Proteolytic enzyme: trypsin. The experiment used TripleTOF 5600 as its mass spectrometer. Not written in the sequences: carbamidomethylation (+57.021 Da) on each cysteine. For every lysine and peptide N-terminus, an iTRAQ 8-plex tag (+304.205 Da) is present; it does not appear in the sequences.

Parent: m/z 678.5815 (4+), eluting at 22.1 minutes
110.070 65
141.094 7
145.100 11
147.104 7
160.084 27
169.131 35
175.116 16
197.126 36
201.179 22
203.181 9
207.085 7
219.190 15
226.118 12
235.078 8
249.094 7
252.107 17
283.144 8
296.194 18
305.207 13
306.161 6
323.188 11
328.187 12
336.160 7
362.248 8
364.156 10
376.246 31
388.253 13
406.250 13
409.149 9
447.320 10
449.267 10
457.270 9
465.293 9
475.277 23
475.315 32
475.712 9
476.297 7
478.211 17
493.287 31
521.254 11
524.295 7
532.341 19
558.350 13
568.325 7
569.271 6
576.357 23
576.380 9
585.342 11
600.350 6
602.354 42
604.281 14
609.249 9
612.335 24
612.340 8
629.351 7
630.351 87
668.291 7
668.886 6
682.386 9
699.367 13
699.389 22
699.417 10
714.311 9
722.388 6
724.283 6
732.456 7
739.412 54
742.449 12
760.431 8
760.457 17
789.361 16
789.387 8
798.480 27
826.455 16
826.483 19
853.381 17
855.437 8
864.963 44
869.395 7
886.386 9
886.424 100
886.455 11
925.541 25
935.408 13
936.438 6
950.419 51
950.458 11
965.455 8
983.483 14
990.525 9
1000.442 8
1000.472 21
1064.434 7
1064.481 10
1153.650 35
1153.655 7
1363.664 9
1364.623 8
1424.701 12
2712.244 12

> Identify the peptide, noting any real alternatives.
1. TSHPVVIDMPEHNPGQM(+15.99)GGTMR	fairly high, 95%

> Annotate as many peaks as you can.
y1 175.12 | y2 306.16 | y5 521.25 | y6 668.29 | y8 853.38 | y9 950.42 | y9++ 475.71 | y10 1064.48 | y13++ 714.31 | b2 493.29 | b3 630.35 | b5 826.48 | b6 925.54 | b8 1153.65 | y9-CH4SO 886.42 | b2-H2O 475.28 | b3-H2O 612.34 | b8-H2O++ 568.33 | a2 465.29 | a3 602.35 | a5 798.48 | PVV internal 296.19 | VID internal 328.19 | Imm-H 110.07

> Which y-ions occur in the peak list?
y1, y2, y5, y6, y8, y9, y10 and y13.